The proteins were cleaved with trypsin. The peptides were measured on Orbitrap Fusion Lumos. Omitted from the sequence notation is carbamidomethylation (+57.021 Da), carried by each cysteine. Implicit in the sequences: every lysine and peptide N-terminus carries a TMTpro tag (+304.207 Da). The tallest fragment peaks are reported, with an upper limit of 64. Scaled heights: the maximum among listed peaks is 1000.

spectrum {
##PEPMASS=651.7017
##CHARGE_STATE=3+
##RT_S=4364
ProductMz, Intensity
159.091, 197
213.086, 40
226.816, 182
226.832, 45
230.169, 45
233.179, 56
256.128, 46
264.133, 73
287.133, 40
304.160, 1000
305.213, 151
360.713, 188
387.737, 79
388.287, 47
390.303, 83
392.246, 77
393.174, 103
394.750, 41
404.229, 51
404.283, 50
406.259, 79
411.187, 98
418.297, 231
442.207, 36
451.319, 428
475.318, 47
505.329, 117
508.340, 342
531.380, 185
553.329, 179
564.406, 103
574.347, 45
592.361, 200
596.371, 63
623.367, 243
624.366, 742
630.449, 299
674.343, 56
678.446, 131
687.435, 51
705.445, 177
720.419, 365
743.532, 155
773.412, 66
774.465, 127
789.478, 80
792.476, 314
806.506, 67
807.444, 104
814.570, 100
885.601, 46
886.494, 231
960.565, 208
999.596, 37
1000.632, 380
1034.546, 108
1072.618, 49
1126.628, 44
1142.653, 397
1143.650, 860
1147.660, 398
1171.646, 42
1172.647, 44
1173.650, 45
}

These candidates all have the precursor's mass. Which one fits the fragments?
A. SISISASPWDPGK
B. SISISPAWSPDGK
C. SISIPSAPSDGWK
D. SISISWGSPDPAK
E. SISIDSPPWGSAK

Option: B; peptide: SISISPAWSPDGK. b and y ion matches: 9 for A, 13 for B, 6 for C, 6 for D and 5 for E.

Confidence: 0.99
Ion assignments: y1 at 451.319, y2 at 508.340, y3 at 623.367, y4 at 720.419, y4^2+ at 360.713, y5 at 807.444, y5^2+ at 404.229, b1 at 392.246, b2 at 505.329, b3 at 592.361, b4 at 705.445, b5 at 792.476, b7 at 960.565, b3-H2O at 574.347, b4-H2O at 687.435, b5-H2O at 774.465, internal SPA at 256.128, internal SPAW at 442.207, Imm-W at 159.091, whole tag at 305.213
Probably co-isolated: ILVIAADER, charge 2, m/z 652.40; its peaks: y2 at 304.160, b2 at 531.380, b3 at 630.449, y6 at 674.343, b4 at 743.532, y7 at 773.412, b5 at 814.570, b6 at 885.601, y8 at 886.494, b7 at 1000.632